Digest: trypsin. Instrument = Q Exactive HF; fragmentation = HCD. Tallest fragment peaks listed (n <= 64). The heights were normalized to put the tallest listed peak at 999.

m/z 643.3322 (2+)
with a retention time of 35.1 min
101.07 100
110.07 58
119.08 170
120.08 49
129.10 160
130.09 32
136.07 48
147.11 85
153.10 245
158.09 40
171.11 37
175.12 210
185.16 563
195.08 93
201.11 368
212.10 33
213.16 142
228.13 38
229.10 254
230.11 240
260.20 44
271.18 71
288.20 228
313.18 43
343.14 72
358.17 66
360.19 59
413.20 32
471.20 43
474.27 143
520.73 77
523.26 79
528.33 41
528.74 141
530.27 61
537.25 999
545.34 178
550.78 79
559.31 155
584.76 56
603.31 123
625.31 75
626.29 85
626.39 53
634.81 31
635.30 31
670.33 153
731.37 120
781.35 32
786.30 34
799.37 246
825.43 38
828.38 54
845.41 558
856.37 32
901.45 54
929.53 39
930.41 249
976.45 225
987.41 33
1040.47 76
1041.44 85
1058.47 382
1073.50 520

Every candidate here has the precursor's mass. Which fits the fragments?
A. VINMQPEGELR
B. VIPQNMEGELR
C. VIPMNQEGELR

Answer: C

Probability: 99%
Assigned peaks: immonium Q at 101.07 | y_1-NH3+ at 158.09 | y_1+ at 175.12 | a_2+ at 185.16 | int PM-CO at 201.11 | b_2+ at 213.16 | int PM at 229.10 | y_2-NH3+ at 271.18 | y_2+ at 288.20 | int PMN at 343.14 | int PMNQ at 471.20 | y_4+ at 474.27 | y_9-NH3++ at 528.74 | y_9++ at 537.25 | y_5+ at 603.31 | p-NH3++ at 634.81 | y_6+ at 731.37 | y_7-NH3+ at 828.38 | y_7+ at 845.41 | y_8+ at 976.45 | y_9+ at 1073.50
Likely also present: TQQMEFYGQR (2+, m/z 644.29): b_2+ at 230.11 | b_3+ at 358.17 | y_4+ at 523.26 | y_5+ at 670.33 | y_6+ at 799.37 | y_7+ at 930.41 | y_8+ at 1058.47